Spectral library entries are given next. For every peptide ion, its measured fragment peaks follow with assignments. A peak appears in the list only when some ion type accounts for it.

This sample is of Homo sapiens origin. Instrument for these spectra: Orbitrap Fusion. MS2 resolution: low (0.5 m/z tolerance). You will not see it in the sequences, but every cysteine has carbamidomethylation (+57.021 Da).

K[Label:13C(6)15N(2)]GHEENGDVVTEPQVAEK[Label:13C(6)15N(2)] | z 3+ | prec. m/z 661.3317
-----
284.24/7 [y2]
331.22/11 [b3]
340.30/20 [y6 2+]
355.20/23 [y3]
436.25/9 [y4-H2O]
438.30/77 [b8 2+]
454.20/23 [y4]
487.67/21 [b9 2+]
582.37/8 [y5]
589.29/8 [b5]
679.36/100 [y6]
680.35/30 [y6 13C]
703.34/7 [b6]
760.25/6 [b7]
790.36/8 [y7-H2O]
808.37/17 [y7]
809.33/8 [y7 13C]
857.29/12 [b8-H2O]
875.29/79 [b8]
876.31/37 [b8 13C]
909.42/60 [y8]
910.43/27 [y8 13C]
956.36/10 [b9-H2O]
974.34/62 [b9]
975.31/33 [b9 13C]
990.49/5 [y9-H2O]
1008.49/19 [y9]
1009.47/8 [y9 13C]
1073.39/13 [b10]
1074.42/11 [b10 13C]
-----
Probability: 99%

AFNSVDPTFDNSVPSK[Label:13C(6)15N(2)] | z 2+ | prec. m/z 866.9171
-----
155.12/16 [y1]
191.13/39 [a2]
219.06/33 [b2]
224.14/8 [y2-H2O]
242.14/21 [y2]
321.16/8 [y3-H2O]
333.15/17 [b3]
339.23/100 [y3]
402.19/34 [b4-H2O]
420.21/17 [b4]
438.29/12 [y4]
501.25/12 [b5-H2O]
525.26/7 [y5]
550.37/7 [y10 2+]
639.38/16 [y6]
831.37/10 [y15 2+]
901.39/7 [y8]
1081.60/8 [y10-H2O]
1099.54/72 [y10]
1100.53/49 [y10 13C]
1214.56/41 [y11]
1215.57/27 [y11 13C]
1278.58/7 [b12-NH3]
1313.63/9 [y12]
-----
Probability: 99%

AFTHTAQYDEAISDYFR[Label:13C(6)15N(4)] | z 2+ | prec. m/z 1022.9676
-----
167.14/12 [y1-H2O]
185.12/25 [y1]
191.13/12 [a2]
219.15/15 [b2]
302.14/9 [b3-H2O]
314.19/11 [y2-H2O]
332.16/9 [y2]
429.26/25 [a4]
439.22/11 [b4-H2O]
457.20/25 [b4]
477.22/7 [y3-H2O]
495.29/75 [y3]
496.23/15 [y3 13C]
530.26/14 [a5]
540.25/26 [b5-H2O]
541.21/8 [b5-H2O 13C]
558.28/38 [b5]
559.32/8 [b5 13C]
610.30/11 [y4]
611.29/26 [b6-H2O]
629.34/17 [b6]
680.30/8 [y5-NH3]
697.32/29 [y5]
698.35/9 [y5 13C]
739.33/10 [b7-H2O]
757.32/19 [b7]
810.39/16 [y6]
863.59/37 [y14 2+]
881.40/30 [y7]
882.38/11 [y7 13C]
913.96/17 [y15 2+]
920.43/8 [b8]
1010.45/63 [y8]
1011.44/27 [y8 13C]
1014.16/54 [p-H2O 2+]
1017.39/7 [b9-H2O]
1035.38/9 [b9]
1125.43/45 [y9]
1126.42/21 [y9 13C]
1164.42/7 [b10]
1235.45/10 [b11]
1288.50/79 [y10]
1289.50/35 [y10 13C]
1399.53/27 [y11-NH3]
1400.50/10 [y11-NH3 13C]
1416.53/60 [y11]
1417.52/34 [y11 13C]
1487.58/100 [y12]
1488.57/75 [y12 13C]
1588.60/95 [y13]
1589.58/77 [y13 13C]
-----
Probability: 99%